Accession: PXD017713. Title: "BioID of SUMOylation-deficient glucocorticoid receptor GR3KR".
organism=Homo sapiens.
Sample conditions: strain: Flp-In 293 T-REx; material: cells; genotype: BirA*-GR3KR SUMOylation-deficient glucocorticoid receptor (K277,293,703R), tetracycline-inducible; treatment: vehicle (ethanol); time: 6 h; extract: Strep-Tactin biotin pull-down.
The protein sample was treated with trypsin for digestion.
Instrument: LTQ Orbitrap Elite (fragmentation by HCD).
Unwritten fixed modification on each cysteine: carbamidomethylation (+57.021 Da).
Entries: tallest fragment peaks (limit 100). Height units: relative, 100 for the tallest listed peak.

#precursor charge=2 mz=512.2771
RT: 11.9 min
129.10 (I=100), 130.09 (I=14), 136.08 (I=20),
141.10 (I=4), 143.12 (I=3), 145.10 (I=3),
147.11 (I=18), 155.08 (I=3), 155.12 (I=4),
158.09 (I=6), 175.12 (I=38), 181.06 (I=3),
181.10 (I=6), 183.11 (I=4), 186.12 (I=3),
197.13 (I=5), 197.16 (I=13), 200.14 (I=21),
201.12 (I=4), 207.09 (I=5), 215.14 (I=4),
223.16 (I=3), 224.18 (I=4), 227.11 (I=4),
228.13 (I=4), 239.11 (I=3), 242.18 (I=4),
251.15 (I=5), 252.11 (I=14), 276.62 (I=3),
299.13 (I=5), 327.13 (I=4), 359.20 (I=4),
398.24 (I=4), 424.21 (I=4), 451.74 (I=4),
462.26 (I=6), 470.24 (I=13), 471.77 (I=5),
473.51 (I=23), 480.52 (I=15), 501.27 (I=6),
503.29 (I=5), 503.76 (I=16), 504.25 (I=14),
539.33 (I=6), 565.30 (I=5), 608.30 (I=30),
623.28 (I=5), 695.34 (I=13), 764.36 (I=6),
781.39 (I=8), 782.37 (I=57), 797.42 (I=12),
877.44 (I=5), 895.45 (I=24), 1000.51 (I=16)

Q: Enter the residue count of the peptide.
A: 9 amino acid residues.

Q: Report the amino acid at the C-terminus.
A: Lysine (K)

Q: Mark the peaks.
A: 147.11 is y1+ +K | 424.21 is y3+ +NY | 608.30 is y5+ +PS | 695.34 is y6+ +S | 782.37 is y7+ +S | 895.45 is y8+ +L | 242.18 is b2+ +KL | 877.44 is b8+ | 129.10 is y1-H2O+ | 130.09 is y1-NH3+ | 764.36 is y7-H2O+ | 224.18 is b2-H2O+ | 398.24 is b4-H2O+ | 503.76 is precursor-NH3++ | 299.13 is int. PSN | 136.08 is imm(Y)

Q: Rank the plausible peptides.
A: KLSSPSNYK
Match confidence: confident, 99%

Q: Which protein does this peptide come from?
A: Interferon-induced protein with tetratricopeptide repeats 5 (IFIT5, Q13325), residues 126 to 134.

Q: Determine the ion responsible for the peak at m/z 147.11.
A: m/z 147.11 corresponds to y1+, i.e. the last residue (K), charge 1+.

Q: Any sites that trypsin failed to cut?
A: Cleavage was missed after K1, for a total of 1.